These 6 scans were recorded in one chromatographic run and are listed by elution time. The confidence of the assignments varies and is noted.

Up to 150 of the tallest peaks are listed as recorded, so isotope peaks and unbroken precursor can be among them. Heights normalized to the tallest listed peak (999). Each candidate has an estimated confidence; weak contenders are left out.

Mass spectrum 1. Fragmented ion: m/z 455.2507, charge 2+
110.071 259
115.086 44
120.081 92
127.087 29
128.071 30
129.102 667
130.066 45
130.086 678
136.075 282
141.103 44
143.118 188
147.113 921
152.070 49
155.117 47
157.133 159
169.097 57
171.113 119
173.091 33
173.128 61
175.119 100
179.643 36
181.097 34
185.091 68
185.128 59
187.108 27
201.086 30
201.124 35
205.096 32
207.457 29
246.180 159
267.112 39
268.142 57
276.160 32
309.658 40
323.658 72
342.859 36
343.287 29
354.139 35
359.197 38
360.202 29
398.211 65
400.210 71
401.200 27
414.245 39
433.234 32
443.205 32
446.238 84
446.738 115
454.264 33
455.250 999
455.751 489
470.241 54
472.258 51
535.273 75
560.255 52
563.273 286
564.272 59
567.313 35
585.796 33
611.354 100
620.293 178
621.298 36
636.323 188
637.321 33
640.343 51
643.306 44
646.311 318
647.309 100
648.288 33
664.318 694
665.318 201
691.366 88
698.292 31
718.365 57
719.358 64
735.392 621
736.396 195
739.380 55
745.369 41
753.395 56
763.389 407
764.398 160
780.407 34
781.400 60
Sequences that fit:
* RWGYTVK: 0.90
From protein: Ornithine aminotransferase, mitochondrial (Oat, P29758); Observed mass: 908.487 Da; Order not shown by the fragments: none
Fragment matches: 147.113 (y1), 246.180 (y2), 567.313 (y5), 753.395 (y6), 400.210 (b3), 563.273 (b4), 664.318 (b5), 763.389 (b6), 129.102 (y1-18), 130.086 (y1-17), 735.392 (y6-18), 646.311 (b5-18), 323.658 (b5-18^2), 745.369 (b6-18), 636.323 (a5), 446.738 (precursor-17^2), 455.250 (precursor^2), 173.128 (TV-28 internal), 201.124 (TV internal), 136.075 (Y immonium), 455.751 (precursor^2 13C), 564.272 (b4 13C), 637.321 (a5 13C), 647.309 (b5-18 13C), 665.318 (b5 13C), 736.396 (y6-18 13C), 764.398 (b6 13C)

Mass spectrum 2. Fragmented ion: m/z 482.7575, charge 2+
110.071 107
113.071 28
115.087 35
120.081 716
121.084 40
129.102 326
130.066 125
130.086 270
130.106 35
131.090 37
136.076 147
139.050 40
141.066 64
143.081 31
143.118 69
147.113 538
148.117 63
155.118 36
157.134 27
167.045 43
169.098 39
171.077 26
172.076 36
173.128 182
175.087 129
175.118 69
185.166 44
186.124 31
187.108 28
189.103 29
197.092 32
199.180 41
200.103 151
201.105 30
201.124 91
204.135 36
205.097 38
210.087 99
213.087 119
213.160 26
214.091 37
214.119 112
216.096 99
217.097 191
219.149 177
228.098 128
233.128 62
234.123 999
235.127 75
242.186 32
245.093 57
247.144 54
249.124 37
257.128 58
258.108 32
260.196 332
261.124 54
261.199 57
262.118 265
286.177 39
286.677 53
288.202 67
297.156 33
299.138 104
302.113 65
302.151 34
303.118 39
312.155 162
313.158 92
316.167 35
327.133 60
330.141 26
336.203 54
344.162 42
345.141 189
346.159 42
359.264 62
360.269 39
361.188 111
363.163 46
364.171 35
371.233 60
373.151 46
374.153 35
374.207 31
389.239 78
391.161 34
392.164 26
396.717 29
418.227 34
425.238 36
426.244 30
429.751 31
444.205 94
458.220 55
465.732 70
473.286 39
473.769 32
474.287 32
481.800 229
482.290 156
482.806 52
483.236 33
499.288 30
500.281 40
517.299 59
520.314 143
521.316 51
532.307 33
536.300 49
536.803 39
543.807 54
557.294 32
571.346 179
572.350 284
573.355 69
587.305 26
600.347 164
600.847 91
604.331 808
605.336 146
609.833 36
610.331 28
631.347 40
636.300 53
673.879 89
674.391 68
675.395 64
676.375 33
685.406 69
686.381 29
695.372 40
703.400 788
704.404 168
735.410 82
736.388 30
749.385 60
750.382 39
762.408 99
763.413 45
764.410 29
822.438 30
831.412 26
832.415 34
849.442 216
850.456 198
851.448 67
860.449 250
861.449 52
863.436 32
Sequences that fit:
* NFVSQELK: 0.95
Observed mass: 963.500 Da; Order not shown by the fragments: N1-F2
Fragment matches: 147.113 (y1), 260.196 (y2), 389.239 (y3), 517.299 (y4), 604.331 (y5), 703.400 (y6), 262.118 (b2), 361.188 (b3), 129.102 (y1-18), 130.086 (y1-17), 242.186 (y2-18), 371.233 (y3-18), 499.288 (y4-18), 587.305 (y5-17), 245.093 (b2-17), 344.162 (b3-17), 234.123 (a2), 169.098 (VS-18 internal), 187.108 (VS internal), 216.096 (SQ internal), 219.149 (FV-28 internal), 247.144 (FV internal), 258.108 (QE internal), 327.133 (SQE-18 internal), 345.141 (SQE internal), 444.205 (VSQE internal), 120.081 (F immonium), 121.084 (F immonium 13C), 130.106 (y1-18 13C), 131.090 (y1-17 13C), 148.117 (y1 13C), 235.127 (a2 13C), 261.199 (y2 13C), 605.336 (y5 13C), 704.404 (y6 13C)

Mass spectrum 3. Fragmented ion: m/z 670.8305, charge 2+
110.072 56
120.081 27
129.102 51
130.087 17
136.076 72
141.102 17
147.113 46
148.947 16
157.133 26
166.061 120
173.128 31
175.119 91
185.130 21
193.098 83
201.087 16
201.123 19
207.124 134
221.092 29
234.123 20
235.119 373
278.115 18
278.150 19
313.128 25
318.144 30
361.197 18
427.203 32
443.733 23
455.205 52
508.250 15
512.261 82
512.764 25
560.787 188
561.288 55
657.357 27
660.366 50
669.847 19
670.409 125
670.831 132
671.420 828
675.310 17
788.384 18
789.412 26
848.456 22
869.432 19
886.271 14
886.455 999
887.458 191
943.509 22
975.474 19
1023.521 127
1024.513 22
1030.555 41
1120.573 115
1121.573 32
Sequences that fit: unassigned
Observed mass: 1339.646 Da

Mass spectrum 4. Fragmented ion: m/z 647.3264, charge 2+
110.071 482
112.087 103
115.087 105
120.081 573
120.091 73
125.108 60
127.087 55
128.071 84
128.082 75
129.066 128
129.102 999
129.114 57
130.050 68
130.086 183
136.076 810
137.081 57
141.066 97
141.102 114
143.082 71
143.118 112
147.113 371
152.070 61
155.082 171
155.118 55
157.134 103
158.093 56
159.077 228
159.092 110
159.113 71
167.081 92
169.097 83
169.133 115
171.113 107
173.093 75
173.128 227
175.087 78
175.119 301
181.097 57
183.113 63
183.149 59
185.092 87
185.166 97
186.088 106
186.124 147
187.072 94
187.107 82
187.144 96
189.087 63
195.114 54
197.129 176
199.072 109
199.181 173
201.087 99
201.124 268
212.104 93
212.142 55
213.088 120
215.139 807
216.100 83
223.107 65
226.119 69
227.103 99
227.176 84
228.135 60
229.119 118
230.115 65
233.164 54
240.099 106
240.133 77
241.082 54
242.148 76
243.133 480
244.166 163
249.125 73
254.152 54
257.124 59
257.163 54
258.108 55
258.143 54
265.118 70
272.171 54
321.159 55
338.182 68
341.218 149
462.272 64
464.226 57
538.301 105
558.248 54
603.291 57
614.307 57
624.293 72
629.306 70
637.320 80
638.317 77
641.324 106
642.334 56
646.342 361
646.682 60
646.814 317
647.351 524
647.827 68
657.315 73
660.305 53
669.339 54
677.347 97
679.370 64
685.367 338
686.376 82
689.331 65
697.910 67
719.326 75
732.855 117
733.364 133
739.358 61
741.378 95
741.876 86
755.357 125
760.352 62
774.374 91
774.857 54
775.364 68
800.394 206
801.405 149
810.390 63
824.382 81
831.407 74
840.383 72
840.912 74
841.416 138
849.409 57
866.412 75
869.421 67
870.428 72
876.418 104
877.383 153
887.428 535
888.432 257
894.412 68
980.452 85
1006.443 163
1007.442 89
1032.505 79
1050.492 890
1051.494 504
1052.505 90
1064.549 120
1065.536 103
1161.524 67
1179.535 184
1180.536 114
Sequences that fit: none found
Observed mass: 1292.638 Da
A peptide near this m/z would explain some peaks: LEYSDFSIRY (2+, m/z 646.81): 243.133 (b2), 338.182 (y2), 538.301 (y4), 685.367 (y5), 800.394 (y6), 887.428 (y7), 1050.492 (y8), 1179.535 (y9)

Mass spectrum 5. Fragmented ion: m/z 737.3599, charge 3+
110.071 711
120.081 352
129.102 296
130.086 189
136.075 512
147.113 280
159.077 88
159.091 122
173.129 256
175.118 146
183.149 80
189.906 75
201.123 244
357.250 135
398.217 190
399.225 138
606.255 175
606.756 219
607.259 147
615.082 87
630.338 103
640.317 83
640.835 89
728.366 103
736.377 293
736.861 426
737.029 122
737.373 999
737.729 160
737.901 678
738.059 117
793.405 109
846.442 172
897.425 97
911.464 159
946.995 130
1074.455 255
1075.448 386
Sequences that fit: unassigned
Observed mass: 2209.058 Da

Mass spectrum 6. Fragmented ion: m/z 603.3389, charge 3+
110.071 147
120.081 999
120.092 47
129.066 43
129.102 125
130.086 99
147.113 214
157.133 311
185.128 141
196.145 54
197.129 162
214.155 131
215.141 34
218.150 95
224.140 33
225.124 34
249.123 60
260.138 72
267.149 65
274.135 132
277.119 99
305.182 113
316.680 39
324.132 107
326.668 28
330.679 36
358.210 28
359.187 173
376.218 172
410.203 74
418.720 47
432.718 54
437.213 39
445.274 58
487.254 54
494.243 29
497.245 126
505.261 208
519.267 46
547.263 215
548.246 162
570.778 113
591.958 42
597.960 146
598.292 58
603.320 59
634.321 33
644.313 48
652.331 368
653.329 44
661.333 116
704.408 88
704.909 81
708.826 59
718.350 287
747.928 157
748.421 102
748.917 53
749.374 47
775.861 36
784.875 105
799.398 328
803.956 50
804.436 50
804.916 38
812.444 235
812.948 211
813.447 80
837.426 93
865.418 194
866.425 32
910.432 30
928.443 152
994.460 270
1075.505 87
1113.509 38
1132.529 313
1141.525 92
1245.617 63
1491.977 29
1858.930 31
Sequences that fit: unassigned
Observed mass: 1806.995 Da
A peptide near this m/z would explain some peaks: QLADHLGFEFFEASAK (3+, m/z 603.96): 147.113 (y1), 218.150 (y2), 305.182 (y3), 376.218 (y4), 505.261 (y5), 652.331 (y6), 799.398 (y7), 928.443 (y8), 1075.505 (y9), 1132.529 (y10), 1245.617 (y11)

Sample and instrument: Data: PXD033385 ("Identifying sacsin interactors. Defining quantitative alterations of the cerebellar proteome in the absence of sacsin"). Organisms in this study: Homo sapiens and Mus musculus. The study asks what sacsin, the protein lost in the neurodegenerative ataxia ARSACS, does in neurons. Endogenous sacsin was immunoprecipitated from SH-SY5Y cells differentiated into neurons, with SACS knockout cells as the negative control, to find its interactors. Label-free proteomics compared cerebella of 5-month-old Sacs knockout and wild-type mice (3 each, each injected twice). Mouse cerebellum lysed in 8 M urea, in-solution trypsin digestion, label-free nLC-ESI-MS/MS on Orbitrap Exploris 480; sacsin immunoprecipitation eluates from differentiated SH-SY5Y cells analysed on Q Exactive HF. Sample details: strain: C57BL/6; material: cerebellum; genotype: wild type; extract: whole tissue lysate (8 M urea); method: Orbitrap Exploris 480. Protease for the digest: trypsin. The fragments were produced by HCD.